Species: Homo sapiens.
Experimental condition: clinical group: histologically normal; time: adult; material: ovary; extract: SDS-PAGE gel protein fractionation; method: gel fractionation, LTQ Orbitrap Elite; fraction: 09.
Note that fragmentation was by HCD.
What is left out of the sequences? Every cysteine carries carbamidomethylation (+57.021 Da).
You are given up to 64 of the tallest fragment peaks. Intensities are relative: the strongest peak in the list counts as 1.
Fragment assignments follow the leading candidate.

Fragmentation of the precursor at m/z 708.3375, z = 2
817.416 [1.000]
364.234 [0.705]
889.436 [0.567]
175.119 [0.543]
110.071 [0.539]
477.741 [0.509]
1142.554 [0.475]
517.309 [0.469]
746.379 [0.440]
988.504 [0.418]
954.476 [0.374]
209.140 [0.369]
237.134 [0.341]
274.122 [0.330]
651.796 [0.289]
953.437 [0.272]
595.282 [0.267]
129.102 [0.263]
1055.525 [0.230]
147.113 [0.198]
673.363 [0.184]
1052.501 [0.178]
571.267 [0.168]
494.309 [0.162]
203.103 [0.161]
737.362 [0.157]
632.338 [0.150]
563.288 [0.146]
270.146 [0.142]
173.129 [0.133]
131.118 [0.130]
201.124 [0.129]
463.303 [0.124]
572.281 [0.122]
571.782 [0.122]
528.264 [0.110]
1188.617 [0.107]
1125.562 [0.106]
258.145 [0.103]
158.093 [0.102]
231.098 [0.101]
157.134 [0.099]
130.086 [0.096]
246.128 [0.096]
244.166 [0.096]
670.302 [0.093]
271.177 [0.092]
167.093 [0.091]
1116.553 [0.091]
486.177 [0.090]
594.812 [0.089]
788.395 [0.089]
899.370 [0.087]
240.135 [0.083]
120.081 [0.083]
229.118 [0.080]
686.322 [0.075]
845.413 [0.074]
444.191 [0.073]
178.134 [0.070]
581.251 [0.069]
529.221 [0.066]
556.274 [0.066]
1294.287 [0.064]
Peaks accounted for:
y1 +R: 175.119
y5: 517.309
y6 +D: 632.338
y7 +N: 746.379
y8 +A: 817.416
y9 +H: 954.476
y9 2+: 477.741
y10 +T: 1055.525
y10 2+: 528.264
y11 +S: 1142.554
y11 2+: 571.782
y12 2+ +C: 651.796
b2 +LC: 274.122
b6: 670.302
b8 +ND: 899.370
b10 2+ +AS: 529.221
y1-NH3: 158.093
y2-NH3: 271.177
b4-H2O: 444.191
b5-H2O: 581.251
a2: 246.128
internal-CSTH: 486.177
imm. H: 110.071
y11 2+ isotope: 572.281
Assignment: LCSTHANDASALR
Probability correct: 99%
Modifications: only the fixed ones
Chemical formula: C56H94N20O21S
Explained intensity: 48%
From protein: Exportin-2 (CSE1L, P55060)
Position in protein: 194-206
Protein's organism: Homo sapiens
Neutral mass: 1414.660 Da
Residues whose order the peaks leave open: A9-S10, A11-L12